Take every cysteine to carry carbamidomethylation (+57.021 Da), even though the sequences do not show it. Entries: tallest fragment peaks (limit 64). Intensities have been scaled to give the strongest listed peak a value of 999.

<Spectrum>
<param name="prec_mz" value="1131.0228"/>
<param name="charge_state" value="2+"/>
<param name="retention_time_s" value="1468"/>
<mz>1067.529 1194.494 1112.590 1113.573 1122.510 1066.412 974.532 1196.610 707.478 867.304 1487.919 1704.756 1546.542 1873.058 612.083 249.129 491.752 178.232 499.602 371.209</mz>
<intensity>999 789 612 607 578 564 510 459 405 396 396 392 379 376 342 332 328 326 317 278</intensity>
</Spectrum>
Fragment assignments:
| m/z | ion |
|---|---|
| 371.21 | y3 |
| 1067.53 | y10 |
| 867.30 | b8 |
| 1066.41 | b10 |
| 1194.49 | b11 |
| 1704.76 | b16 |
| 1122.51 | p-NH3++ |
Sequence: (pyro)-QEHSGSEEAQKPNLEGSVSHK
Match confidence: 0.90
Modifications: cyclisation to pyroglutamate on the N-terminus; Chemical formula: C93H145N29O37; Precursor mass error: -2.0 ppm; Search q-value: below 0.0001; Protein: Peroxisome assembly protein 26 (PEX26, Q7Z412); Location: 208-228; Protein's organism: Homo sapiens; Precursor neutral mass: 2260.031 Da; Order not shown by the fragments: Q1-E8, A9-Q10, P12-G16, S17-V18, S19-K21

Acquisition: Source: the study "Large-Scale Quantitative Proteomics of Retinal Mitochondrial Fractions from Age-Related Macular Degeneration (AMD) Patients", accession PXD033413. Taxon: Homo sapiens. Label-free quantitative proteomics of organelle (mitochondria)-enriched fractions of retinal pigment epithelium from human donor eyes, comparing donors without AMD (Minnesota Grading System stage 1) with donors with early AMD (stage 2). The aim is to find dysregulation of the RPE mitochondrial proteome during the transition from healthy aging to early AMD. Conditions of this sample: material: retinal pigment epithelium, organelle-enriched fraction; clinical group: early AMD (Minnesota Grading System stage 2). The proteins were cleaved with trypsin. Recorded on Orbitrap Fusion Lumos.